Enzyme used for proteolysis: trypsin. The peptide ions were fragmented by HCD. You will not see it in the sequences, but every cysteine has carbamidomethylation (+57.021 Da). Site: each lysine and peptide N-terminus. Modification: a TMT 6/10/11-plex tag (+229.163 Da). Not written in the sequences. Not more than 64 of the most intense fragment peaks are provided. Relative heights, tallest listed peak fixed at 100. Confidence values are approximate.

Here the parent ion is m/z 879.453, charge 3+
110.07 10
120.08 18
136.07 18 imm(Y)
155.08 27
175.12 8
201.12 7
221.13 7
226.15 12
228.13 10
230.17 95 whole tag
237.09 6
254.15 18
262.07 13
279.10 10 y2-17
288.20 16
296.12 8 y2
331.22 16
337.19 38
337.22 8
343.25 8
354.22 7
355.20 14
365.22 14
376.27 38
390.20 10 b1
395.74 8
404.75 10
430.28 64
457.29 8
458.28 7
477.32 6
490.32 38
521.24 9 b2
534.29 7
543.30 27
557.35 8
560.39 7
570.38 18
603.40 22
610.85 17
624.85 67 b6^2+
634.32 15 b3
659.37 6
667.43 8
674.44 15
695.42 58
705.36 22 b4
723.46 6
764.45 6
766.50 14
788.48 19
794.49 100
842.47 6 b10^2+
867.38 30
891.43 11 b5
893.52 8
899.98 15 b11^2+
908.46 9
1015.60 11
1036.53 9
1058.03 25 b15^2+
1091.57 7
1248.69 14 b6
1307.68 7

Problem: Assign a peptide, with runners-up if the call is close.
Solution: CMLAWKPPLQDGGSDIINY - 0.99